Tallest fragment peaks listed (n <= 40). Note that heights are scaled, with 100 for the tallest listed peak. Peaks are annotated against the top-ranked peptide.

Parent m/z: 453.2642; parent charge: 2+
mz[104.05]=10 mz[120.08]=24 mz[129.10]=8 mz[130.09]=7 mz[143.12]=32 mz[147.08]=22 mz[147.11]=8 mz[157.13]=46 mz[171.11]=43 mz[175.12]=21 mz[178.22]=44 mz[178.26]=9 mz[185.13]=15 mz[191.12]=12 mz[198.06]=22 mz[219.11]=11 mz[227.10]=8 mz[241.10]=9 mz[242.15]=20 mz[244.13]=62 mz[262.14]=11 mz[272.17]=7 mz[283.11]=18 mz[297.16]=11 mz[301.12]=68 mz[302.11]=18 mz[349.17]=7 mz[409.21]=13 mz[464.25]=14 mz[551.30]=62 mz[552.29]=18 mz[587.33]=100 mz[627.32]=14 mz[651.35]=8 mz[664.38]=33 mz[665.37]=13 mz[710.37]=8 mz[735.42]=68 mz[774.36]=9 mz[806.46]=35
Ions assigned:
175.12,y1 +R
464.25,y4 +AAF
551.30,y5 +S
664.38,y6 +L
735.42,y7 +A
806.46,y8 +A
171.11,b2 +VA
242.15,b3 +A
143.12,a2
120.08,F immonium
Likeliest peptide: VAALSAAFR (0.99)
Modified residues: none; Monoisotopic mass: 904.5131 Da; Precursor error: +0.9 ppm; Explained intensity: 36%; Bonds covered: 6 of 8; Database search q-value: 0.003; From protein: Uncharacterized protein (I4F81_002395, A0ACC3BPB0); Protein positions: 301-309; Precursor neutral mass: 904.514 Da

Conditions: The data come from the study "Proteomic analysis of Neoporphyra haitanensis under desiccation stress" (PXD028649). This one is from Pyropia haitanensis. Sample details: material: thalli; treatment: desiccation to 5% relative water content. The proteins had been digested by trypsin. Instrument: Orbitrap Fusion Lumos, HCD.